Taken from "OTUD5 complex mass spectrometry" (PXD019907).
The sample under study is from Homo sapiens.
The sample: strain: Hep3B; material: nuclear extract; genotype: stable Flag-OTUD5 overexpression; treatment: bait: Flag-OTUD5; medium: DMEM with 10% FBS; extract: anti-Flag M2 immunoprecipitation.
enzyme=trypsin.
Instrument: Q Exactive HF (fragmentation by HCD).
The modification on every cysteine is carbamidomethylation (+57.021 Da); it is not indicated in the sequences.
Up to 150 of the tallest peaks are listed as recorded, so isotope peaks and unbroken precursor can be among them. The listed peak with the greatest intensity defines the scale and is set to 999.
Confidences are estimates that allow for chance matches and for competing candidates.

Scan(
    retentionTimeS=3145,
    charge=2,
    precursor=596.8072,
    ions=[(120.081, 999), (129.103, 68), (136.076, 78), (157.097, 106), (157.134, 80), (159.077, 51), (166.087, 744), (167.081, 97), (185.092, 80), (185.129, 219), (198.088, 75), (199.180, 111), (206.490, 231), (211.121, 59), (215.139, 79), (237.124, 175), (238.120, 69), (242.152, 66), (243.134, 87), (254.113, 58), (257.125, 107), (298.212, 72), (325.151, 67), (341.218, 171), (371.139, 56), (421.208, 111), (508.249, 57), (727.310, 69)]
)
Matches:
1. ALIQQMSPSAF - 99%
Modified residues: none | Formula: C53H85N13O16S | Error: +3.4 ppm | Matched intensity: 69% | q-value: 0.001 | Source protein: OTU domain-containing protein 5 (OTUD5, Q96G74) | Species: Homo sapiens | Peptide ends: one end was not made by the enzyme
Peak labels: 120.081 -> imm F, 166.087 -> y1, 185.129 -> b2, 237.124 -> y2, 421.208 -> y4, 257.125 -> internal QQ, 157.097 -> internal SP-28, 167.081 -> internal SP-18, 185.092 -> internal SP, 157.134 -> a2, 298.212 -> b3, 242.152 -> internal IQ, 159.077 -> internal SA